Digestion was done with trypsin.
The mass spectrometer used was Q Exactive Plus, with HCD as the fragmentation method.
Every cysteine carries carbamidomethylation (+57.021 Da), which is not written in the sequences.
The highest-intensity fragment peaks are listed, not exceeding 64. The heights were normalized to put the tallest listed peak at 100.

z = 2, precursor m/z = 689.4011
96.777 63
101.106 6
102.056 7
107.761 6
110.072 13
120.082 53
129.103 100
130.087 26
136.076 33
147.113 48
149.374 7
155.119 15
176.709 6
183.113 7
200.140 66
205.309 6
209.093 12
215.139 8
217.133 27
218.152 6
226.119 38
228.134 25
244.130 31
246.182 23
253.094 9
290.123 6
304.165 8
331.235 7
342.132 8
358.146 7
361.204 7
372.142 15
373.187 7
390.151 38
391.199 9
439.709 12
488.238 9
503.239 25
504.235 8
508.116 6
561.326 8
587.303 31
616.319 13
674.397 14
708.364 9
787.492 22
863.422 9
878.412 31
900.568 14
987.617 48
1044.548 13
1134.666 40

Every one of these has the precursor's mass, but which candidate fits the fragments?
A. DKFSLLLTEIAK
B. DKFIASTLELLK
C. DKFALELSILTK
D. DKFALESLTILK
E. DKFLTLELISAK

The answer is A.

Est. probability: 99%
Peaks accounted for:
147.113	y1
218.152	y2
331.235	y3
561.326	y5
674.397	y6
787.492	y7
900.568	y8
987.617	y9
1134.666	y10
244.130	b2
391.199	b3
129.103	y1-18
130.087	y1-17
200.140	y2-18
226.119	b2-18
373.187	b3-18
101.106	imm(K)
102.056	imm(E)
120.082	imm(F)